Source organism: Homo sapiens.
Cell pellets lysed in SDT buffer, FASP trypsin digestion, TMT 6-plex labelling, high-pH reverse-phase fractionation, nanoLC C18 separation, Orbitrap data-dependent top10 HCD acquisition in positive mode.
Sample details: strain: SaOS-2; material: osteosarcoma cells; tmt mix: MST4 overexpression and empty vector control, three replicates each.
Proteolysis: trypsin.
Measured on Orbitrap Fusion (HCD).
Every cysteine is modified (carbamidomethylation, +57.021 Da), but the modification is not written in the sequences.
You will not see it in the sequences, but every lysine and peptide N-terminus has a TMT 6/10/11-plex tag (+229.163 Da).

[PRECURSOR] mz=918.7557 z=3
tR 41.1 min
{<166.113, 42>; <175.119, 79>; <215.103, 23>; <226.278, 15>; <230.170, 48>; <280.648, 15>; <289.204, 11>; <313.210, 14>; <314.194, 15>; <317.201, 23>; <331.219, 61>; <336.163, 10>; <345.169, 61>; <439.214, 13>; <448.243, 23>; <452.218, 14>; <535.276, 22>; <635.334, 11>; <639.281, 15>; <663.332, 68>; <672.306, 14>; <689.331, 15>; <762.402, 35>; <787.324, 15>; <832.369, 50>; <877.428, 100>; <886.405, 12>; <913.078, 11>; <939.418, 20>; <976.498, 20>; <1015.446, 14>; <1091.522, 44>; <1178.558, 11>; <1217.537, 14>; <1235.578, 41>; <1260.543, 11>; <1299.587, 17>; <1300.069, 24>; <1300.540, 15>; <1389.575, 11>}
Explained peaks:
175.119: y1
331.219: y2
166.113: y2 2+
280.648: y4 2+
689.331: y5
345.169: y5 2+
452.218: y7 2+
639.281: y10 2+
832.369: y14 2+
939.418: y16 2+
317.201: b1
448.243: b2
535.276: b3
663.332: b4
762.402: b5
877.428: b6
976.498: b7
1091.522: b8
1178.558: b9
1235.578: b10
313.210: y2-H2O
314.194: y2-NH3
672.306: y5-NH3
336.163: y5-H2O 2+
787.324: y6-NH3
886.405: y7-NH3
1015.446: y8-NH3
1389.575: y11-NH3
289.204: a1
635.334: a4
913.078: p-NH3 3+
215.103: internal-VD
230.170: whole tag
Putative IDs:
1) SMSQVDVDSGIENMEVDENDRR | 99%
Modifications: only the fixed ones
Elemental formula: C106[13C]4H181N32[15N]O45S2
Measured neutral mass: 2753.245 Da
Residues the ladder does not order: I11-E12, N13-E15, V16-D17, N19-D20